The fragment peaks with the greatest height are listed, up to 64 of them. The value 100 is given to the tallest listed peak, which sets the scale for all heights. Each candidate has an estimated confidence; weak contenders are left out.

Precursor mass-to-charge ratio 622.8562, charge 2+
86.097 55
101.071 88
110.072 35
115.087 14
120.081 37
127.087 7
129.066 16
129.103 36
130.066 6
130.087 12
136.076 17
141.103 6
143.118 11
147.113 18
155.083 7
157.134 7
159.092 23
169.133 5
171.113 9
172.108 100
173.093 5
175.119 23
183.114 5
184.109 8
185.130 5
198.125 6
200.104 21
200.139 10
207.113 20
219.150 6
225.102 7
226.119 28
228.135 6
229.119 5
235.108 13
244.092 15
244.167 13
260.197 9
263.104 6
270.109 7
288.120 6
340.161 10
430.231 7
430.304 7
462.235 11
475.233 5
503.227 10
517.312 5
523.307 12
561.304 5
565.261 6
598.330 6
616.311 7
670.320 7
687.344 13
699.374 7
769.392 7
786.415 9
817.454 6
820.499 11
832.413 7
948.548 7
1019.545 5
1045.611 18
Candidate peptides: {"[Carbamidomethyl]-AAPQNYLAVIK": "85%"}
Calculated monoisotopic mass: 1243.6925 Da; Precursor error: +4.3 ppm; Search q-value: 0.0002; Protein's organism: Streptomyces peucetius; Precursor neutral mass: 1243.698 Da; Order not shown by the fragments: N5-L7, A8-V9
Fragment matches: 86.097 -> imm L/I | 101.071 -> a1 | 129.066 -> b1 | 129.103 -> y1-H2O | 130.087 -> y1-NH3 | 136.076 -> imm Y | 143.118 -> AV-CO internal | 147.113 -> y1 | 157.134 -> LA-CO internal | 171.113 -> AV internal | 172.108 -> a2 | 185.130 -> LA internal | 198.125 -> PQ-CO internal | 200.104 -> b2 | 226.119 -> PQ internal | 260.197 -> y2 | 340.161 -> PQN internal | 430.304 -> y4 | 462.235 -> NYLA internal | 503.227 -> PQNY internal | 523.307 -> y9^2 | 616.311 -> PQNYL internal | 687.344 -> PQNYLA internal | 820.499 -> y7 | 948.548 -> y8 | 1045.611 -> y9

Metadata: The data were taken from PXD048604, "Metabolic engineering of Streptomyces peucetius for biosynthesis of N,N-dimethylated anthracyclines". organism=Streptomyces peucetius subsp. caesius. Digestion: trypsin. Fragmentation: HCD; instrument: Q Exactive HF.